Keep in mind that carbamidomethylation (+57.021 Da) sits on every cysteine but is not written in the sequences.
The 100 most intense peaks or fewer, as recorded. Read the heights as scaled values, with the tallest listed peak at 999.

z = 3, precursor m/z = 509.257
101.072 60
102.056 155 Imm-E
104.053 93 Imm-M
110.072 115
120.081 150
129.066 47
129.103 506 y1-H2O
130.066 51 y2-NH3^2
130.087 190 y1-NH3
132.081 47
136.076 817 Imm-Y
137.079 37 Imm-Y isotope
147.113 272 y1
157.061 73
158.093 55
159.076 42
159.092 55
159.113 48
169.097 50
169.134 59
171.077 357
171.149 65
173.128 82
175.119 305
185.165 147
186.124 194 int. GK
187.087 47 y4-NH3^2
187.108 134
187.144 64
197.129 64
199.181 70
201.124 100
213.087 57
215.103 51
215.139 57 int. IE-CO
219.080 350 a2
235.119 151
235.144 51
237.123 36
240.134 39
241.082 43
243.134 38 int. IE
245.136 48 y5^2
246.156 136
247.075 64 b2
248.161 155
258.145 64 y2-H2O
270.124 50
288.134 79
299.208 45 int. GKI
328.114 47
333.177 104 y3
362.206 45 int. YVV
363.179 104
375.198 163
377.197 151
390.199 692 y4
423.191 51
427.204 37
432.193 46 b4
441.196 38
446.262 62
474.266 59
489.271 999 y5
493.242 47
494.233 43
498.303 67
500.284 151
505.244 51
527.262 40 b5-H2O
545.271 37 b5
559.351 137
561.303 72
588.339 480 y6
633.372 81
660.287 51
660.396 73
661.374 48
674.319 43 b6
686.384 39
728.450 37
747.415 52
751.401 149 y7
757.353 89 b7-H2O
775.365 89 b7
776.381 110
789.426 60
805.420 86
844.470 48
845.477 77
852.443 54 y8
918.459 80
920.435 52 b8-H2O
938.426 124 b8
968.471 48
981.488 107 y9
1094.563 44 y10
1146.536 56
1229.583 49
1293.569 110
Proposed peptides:
1) DMGKIETYVVGGEK [firm]
Formula: C66H108N16O23S | Cleavages seen: 10 of 13 | Residues the ladder does not order: D1-M2, G3-K4, G12-E13

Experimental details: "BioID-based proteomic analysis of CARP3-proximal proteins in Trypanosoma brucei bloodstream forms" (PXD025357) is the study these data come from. Material from Trypanosoma brucei was analysed. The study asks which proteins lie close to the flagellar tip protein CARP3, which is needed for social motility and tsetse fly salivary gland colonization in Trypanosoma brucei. The sample: material: cells; time: bloodstream form. Protein digestion was performed with trypsin. Measurements were performed with Q Exactive as the instrument. Fragments with a clear isotope pattern were recalculated as singly charged ions.